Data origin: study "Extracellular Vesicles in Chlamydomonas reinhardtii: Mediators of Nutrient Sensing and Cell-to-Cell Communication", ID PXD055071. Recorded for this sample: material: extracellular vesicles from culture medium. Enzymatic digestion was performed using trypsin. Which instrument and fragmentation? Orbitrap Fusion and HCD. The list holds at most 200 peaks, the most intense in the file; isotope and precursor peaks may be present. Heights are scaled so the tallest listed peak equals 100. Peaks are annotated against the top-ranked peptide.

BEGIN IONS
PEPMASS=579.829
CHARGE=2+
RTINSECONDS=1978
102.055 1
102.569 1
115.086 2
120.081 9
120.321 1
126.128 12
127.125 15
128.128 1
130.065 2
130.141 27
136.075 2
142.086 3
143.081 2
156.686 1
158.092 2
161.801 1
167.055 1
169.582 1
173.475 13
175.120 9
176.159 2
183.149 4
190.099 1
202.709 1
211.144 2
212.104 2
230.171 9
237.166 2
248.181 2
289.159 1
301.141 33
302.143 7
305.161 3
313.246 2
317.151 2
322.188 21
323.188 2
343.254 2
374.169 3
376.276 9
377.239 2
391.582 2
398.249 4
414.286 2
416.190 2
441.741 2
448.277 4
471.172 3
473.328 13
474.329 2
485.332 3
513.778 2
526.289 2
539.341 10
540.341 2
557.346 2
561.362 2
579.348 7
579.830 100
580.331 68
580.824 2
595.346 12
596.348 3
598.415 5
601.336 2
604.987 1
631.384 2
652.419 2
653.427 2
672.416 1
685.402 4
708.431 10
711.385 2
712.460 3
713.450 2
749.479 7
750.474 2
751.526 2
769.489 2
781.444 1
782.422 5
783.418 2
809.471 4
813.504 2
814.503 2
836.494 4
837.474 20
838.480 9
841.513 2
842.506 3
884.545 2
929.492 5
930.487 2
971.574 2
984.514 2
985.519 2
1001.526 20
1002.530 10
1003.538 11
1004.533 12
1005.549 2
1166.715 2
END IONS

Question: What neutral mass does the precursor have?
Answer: Take the m/z, subtract 1.00728, multiply what remains by 2, and you get 1157.643 Da.

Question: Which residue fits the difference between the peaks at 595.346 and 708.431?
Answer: The step is 113.085; leucine or isoleucine (L/I) has residue mass 113.084 and matches it.

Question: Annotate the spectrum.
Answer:
| m/z | ion |
|---|---|
| 102.055 | immonium E |
| 120.081 | immonium F |
| 126.128 | reporter |
| 127.125 | reporter |
| 128.128 | reporter |
| 130.141 | reporter |
| 158.092 | y1-NH3 |
| 175.120 | y1 |
| 230.171 | whole tag |
| 305.161 | y2-NH3 |
| 322.188 | y2 |
| 323.188 | y2 iso1 |
| 377.239 | b1 |
| 448.277 | b2 |
| 579.830 | p^2 |
| 580.331 | p^2 iso1 |
| 595.346 | b3 |
| 596.348 | b3 iso1 |
| 708.431 | b4 |
| 711.385 | y5 |
| 782.422 | y6 |
| 837.474 | b5 |
| 838.480 | b5 iso1 |

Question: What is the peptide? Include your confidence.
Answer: (+229.16)-FAFIEFR
Confidence in the match: near certain, 98%
Lower-ranked matches: none

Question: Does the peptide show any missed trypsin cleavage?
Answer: No site was missed.

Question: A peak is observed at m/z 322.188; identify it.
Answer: It is y2 at m/z 322.188: the last 2 residues (FR), charge 1+.